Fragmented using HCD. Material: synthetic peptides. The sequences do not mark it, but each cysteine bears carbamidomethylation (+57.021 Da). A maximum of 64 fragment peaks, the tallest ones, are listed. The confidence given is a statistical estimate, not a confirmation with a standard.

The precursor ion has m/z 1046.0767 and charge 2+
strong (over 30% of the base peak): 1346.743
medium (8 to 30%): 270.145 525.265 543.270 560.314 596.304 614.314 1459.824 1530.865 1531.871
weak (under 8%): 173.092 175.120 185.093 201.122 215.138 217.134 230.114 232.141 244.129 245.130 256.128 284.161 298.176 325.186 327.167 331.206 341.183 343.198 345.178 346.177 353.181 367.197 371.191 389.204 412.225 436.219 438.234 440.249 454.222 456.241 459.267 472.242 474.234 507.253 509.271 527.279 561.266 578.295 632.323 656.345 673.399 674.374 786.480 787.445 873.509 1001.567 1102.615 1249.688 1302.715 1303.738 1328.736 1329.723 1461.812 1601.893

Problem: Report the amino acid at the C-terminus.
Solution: Residue: arginine (R).

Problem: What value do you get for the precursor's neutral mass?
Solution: 2090.139 Da [(m/z − 1.00728) × 2].

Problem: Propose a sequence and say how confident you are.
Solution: SSLTTAALPFTQSILTQVGR
Assignment confidence: 0.99
Next best: none found

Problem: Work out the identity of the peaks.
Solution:
mz,ion
175.120,y1
232.141,y2
331.206,y3
459.267,y4
560.314,y5
673.399,y6
786.480,y7
873.509,y8
1001.567,y9
1102.615,y10
1249.688,y11
1346.743,y12
1459.824,y13
1530.865,y14
1601.893,y15
389.204,b4
632.323,b7
1328.736,y12-H2O
1329.723,y12-NH3
270.145,b3-H2O
371.191,b4-H2O
472.242,b5-H2O
543.270,b6-H2O
614.314,b7-H2O
173.092,internal-TA
201.122,internal-SL
215.138,internal-LT
217.134,internal-PF-CO
230.114,internal-TQ
244.129,internal-TAA
245.130,internal-PF
325.186,internal-LTQ-H2O
343.198,internal-LTQ
345.178,internal-TTAA
346.177,internal-PFT
474.234,internal-PFTQ
561.266,internal-PFTQS
1531.871,y14 13C

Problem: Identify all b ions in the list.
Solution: b4 and b7.

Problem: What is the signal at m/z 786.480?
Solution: m/z 786.480 corresponds to y7, i.e. the last 7 residues (ILTQVGR), charge 1+.

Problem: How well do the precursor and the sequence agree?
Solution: By calculation the m/z is 1046.0759, which means an error of +0.8 ppm.

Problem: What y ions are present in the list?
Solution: y1, y2, y3, y4, y5, y6, y7, y8, y9, y10, y11, y12, y13, y14 and y15.